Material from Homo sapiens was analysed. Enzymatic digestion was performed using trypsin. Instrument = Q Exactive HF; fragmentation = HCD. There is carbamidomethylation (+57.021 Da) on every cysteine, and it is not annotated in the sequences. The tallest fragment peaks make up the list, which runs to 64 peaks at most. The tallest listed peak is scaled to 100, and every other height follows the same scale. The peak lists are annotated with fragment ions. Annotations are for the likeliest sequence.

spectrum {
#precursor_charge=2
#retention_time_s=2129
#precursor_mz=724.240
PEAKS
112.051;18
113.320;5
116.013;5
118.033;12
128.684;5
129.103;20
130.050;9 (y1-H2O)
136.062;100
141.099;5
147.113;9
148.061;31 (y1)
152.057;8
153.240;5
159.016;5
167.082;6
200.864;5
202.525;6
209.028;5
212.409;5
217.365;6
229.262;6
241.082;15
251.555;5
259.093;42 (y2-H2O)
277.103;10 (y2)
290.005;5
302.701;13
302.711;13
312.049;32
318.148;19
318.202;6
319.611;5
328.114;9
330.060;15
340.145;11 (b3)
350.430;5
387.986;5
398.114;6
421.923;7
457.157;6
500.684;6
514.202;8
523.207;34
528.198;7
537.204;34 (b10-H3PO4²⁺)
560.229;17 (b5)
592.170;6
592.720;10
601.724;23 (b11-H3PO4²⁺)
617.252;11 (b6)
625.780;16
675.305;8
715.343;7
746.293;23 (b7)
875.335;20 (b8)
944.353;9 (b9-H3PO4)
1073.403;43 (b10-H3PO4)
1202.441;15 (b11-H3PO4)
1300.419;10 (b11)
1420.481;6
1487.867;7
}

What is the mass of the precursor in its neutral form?
1446.465 Da, calculated as (m/z − 1.00728) × 2.

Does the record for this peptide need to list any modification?
Yes. To report: phosphorylation on S9.

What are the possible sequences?
MAHGYGEES[+79.9663]EEE, probability 0.99